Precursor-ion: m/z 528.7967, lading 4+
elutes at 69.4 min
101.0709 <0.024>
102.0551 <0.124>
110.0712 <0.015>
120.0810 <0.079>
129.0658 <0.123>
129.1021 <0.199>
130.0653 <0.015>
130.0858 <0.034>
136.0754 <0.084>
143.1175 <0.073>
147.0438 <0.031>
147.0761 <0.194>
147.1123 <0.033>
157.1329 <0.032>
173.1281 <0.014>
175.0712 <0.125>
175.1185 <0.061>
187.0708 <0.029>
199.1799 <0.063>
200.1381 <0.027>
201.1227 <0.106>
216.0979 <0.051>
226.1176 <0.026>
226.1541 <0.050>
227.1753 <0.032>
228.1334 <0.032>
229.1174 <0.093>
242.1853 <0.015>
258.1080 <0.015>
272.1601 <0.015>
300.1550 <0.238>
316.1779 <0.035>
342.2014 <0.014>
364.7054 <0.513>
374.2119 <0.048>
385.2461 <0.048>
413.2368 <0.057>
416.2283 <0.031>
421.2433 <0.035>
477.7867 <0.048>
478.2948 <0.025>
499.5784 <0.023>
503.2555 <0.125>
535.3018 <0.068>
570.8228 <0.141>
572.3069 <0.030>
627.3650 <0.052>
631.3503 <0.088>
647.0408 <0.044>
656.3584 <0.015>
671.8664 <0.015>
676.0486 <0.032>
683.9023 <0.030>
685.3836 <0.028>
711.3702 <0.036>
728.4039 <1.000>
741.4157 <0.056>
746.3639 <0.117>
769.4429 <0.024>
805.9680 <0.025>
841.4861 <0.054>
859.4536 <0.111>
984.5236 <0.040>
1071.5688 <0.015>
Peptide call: SSTNLKDILADLIPKEQAR - 99%
Backbone bonds with an ion: 13 of 18 | Source protein: Citrate synthase, mitochondrial (CS, O75390) | Neutral mass: 2111.158 Da | Residues whose order the peaks leave open: T3-L5, K15-E16, Q17-A18
Labelled peaks: Q immonium (101.0709), E immonium (102.0551), a2 (147.0761), b2 (175.0712), y1 (175.1185), internal AD (187.0708), internal IL-CO (199.1799), internal NL-CO (200.1381), internal DI-CO (201.1227), internal TN (216.0979), internal PK (226.1541), internal IL (227.1753), internal NL (228.1334), internal DI (229.1174), internal LK (242.1853), b3-H2O (258.1080), internal LAD (300.1550), b6++ (316.1779), internal DIL (342.2014), y6++ (364.7054), y3 (374.2119), internal DILA (413.2368), y7++ (421.2433), y8++ (477.7867), b5 (503.2555), y9++ (535.3018), y10++ (570.8228), y11++ (627.3650), b6 (631.3503), y12++ (683.9023), y6-NH3 (711.3702), y6 (728.4039), b14++ (741.4157), b7 (746.3639), y7 (841.4861), b8 (859.4536)

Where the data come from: Taxonomy: Homo sapiens. Recorded for this sample: material: ejaculated spermatozoa. The technique used to fragment the peptides was HCD.